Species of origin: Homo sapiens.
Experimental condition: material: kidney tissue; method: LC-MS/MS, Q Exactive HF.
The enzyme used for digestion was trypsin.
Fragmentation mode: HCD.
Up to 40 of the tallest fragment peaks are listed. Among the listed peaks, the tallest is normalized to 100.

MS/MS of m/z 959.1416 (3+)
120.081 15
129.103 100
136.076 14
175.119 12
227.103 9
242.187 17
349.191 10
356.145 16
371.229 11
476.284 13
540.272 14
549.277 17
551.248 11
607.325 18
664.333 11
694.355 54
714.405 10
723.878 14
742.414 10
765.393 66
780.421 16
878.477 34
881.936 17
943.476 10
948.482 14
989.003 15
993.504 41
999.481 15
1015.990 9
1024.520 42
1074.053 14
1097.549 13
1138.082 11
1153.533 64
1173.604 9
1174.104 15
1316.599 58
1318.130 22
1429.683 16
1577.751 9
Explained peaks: 120.081: Imm-F; 136.076: Imm-Y; 175.119: y1; 242.187: b2; 349.191: b6-NH3^2+; 371.229: b3; 476.284: y4; 607.325: y5; 694.355: y6; 714.405: b6; 723.878: b12^2+; 765.393: y7; 780.421: b13^2+; 878.477: y8; 943.476: b8; 993.504: y9; 999.481: b16^2+; 1015.990: y17-NH3^2+; 1153.533: y10; 1316.599: y11; 1429.683: y12
First choice: IKEETLNDKVEFLYC(+57.02)DLASMTSIR, 99%
Molecular formula: C125H203N31O42S2 | Precursor mass error: -3.9 ppm | Organism: Homo sapiens